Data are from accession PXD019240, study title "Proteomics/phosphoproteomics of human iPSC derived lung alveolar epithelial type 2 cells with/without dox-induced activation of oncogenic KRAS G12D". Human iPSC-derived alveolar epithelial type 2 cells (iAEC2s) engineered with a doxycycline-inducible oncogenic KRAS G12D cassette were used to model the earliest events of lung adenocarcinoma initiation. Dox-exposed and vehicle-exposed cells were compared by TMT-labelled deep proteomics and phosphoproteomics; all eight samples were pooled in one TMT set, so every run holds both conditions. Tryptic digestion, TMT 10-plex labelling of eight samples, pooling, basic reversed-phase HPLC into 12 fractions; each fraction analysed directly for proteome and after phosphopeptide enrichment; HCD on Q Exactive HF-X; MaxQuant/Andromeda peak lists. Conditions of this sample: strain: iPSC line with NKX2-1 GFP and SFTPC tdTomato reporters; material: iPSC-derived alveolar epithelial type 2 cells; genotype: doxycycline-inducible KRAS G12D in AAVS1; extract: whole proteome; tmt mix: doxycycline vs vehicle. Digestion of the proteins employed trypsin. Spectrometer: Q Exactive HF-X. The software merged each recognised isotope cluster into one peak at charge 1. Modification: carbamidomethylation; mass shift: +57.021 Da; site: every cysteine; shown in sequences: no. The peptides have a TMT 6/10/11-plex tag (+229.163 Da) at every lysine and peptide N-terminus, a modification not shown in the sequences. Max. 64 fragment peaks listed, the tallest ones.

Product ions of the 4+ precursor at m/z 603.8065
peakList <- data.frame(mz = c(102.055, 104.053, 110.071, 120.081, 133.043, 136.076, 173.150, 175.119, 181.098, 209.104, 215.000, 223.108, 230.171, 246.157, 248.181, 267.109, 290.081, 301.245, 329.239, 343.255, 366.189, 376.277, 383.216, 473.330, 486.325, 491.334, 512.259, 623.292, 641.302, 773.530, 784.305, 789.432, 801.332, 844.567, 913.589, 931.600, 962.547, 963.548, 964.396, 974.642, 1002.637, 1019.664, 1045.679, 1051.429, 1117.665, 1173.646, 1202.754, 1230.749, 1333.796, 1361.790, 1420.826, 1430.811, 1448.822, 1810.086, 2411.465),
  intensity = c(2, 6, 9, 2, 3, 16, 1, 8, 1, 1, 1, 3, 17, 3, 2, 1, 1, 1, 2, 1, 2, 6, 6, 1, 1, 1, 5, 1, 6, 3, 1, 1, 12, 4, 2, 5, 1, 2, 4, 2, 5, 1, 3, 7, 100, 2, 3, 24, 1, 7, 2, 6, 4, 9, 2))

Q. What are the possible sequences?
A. VSKASADLMSYCEEHAR, 0.99

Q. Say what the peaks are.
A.
imm E 102.055
imm M 104.053
imm H 110.071
imm C(cam) 133.043
imm Y 136.076
y(1) 175.119
internal HA 209.104
cleaved tag 230.171
y(2) 246.157
internal EH 267.109
internal CE 290.081
a(1) 301.245
b(1) 329.239
y(3)-NH3 366.189
y(3) 383.216
y(4) 512.259
y(5)-H2O 623.292
y(5) 641.302
b(3) 773.530
y(6)-NH3 784.305
y(6) 801.332
b(4) 844.567
b(5)-H2O 913.589
b(5) 931.600
y(7) 964.396
a(6) 974.642
b(6) 1002.637
y(8) 1051.429
b(7) 1117.665
a(8) 1202.754
b(8) 1230.749
a(9) 1333.796
b(9) 1361.790
a(10) 1420.826
b(10)-H2O 1430.811
b(10) 1448.822

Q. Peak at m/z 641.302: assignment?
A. For m/z 641.302, the assignment is y(5): the last 5 residues (EEHAR), charge 1+.

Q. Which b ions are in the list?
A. b1, b3, b4, b5, b6, b7, b8, b9 and b10.

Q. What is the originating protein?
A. Guanine nucleotide-binding protein G(I)/G(S)/G(O) subunit gamma-12 (GNG12, Q9UBI6), residues 32 to 48.

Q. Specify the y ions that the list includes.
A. y1, y2, y3, y4, y5, y6, y7 and y8.